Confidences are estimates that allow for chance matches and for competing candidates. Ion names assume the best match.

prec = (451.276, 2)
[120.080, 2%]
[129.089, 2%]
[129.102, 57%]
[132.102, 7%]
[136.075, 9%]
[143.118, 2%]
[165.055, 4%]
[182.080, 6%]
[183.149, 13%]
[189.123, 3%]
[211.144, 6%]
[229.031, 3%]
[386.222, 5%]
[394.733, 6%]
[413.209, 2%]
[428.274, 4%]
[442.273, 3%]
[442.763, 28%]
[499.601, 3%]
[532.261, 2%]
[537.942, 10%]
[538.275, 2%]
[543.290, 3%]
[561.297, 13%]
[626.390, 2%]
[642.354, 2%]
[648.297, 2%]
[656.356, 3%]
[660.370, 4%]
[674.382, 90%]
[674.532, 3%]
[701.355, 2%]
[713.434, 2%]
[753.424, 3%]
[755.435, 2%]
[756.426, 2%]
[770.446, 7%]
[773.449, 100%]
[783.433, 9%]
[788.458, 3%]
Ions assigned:
m/z 132.102: y1
m/z 189.123: y2
m/z 211.144: b2-NH3
m/z 442.273: p-H2O(2+)
m/z 442.763: p-NH3(2+)
m/z 543.290: y5-H2O
m/z 561.297: y5
m/z 626.390: b5
m/z 674.382: y6
m/z 713.434: b6
m/z 753.424: b7-NH3
m/z 755.435: y7-H2O
m/z 756.426: y7-NH3
m/z 770.446: b7
m/z 773.449: y7
Top candidate: KVLRESGL
How sure: 99%
Modifications: none
Bonds covered: 6 of 7
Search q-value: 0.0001
Protein's organism: Homo sapiens
Precursor neutral mass: 900.537 Da
Stretches of unproven order: R4-E5

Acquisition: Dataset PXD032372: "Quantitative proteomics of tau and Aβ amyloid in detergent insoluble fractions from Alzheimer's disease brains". Derived from Homo sapiens. Sample details: material: frontal cortex; clinical group: Alzheimer's disease. Digested with Lys-N. Note that the data were acquired on Orbitrap Eclipse with HCD fragmentation.